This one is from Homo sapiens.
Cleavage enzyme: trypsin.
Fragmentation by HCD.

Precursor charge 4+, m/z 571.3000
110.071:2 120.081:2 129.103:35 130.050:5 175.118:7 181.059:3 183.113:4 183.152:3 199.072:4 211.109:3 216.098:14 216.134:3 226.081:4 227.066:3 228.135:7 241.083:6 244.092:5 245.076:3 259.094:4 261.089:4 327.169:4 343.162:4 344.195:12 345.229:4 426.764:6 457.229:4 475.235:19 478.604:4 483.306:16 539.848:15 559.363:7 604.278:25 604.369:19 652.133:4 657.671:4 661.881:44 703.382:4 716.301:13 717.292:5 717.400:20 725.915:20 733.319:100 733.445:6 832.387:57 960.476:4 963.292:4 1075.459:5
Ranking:
1. KSQMEEVQDELIHRLTIGR	90%
Modified residues: none
Elemental formula: C96H164N30O32S
Precursor error: -6.1 ppm
Protein match: Epidermal growth factor receptor kinase substrate 8 (EPS8, Q12929)
Protein positions: 684-702
Species: Homo sapiens
Stretches of unproven order: K1-S2, H13-R14, L15-T16, I17-G18
Interpreted peaks: 110.071 imm(H), 175.118 y1, 216.098 internal-SQ, 216.134 b2, 227.066 internal-DE-H2O, 228.135 internal-VQ, 241.083 internal-EE-H2O, 244.092 internal-QD, 245.076 internal-DE, 259.094 internal-EE, 261.089 internal-ME, 327.169 b3-NH3, 343.162 internal-VQD, 344.195 b3, 345.229 y3, 426.764 y7(2+), 457.229 b4-H2O, 475.235 b4, 483.306 y8(2+), 539.848 y9(2+), 559.363 y5, 604.278 b5, 604.369 y10(2+), 661.881 y11(2+), 716.301 b6-NH3, 717.400 y12-NH3(2+), 725.915 y12(2+), 733.319 b6, 832.387 b7, 960.476 b16-H2O(2+)